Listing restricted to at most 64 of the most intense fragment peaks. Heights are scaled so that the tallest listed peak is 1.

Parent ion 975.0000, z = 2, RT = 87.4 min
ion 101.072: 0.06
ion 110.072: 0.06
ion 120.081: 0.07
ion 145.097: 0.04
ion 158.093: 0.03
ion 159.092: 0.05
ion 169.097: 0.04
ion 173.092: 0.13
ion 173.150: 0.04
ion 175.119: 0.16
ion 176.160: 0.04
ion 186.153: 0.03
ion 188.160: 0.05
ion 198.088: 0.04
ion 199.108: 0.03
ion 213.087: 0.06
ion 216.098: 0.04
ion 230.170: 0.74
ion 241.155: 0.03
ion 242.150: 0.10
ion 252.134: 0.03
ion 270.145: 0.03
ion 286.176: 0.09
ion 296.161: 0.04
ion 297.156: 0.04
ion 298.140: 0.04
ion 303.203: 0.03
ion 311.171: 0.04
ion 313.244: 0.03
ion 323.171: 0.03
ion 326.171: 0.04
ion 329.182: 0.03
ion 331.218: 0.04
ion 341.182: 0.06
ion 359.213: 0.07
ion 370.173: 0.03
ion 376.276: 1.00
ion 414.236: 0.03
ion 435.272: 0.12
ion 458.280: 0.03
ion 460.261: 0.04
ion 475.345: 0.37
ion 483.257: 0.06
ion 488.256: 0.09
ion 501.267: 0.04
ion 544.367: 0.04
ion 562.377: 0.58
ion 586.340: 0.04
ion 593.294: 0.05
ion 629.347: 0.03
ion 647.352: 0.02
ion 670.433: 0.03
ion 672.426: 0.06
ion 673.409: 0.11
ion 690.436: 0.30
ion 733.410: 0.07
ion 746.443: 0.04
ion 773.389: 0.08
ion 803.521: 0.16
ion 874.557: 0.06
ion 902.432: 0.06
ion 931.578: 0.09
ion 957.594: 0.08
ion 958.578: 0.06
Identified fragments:
  120.081 imm. F
  158.093 y1-NH3
  159.092 imm. W
  175.119 y1
  230.170 cleaved tag
  331.218 a1
  359.213 b1
  435.272 y3
  460.261 a2
  488.256 b2
  629.347 y5-H2O
  647.352 y5
  773.389 b5
  902.432 b6
Possible identities:
1) (+229.16)-EELGDEWLTPDLFR [90%]
Modifications: a TMT 6/10/11-plex tag on the N-terminus
Molecular formula: C86[13C]4H134N19[15N]O28
Calculated monoisotopic mass: 1947.9781 Da
Error: +3.8 ppm
Bond coverage: 7 of 13
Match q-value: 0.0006

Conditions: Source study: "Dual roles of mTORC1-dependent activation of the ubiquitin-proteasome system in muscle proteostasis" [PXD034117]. The sample under study is from Mus musculus. Sample details: material: skeletal muscle. Proteolytic enzyme: trypsin. Tandem mass spectra were obtained on Q Exactive HF.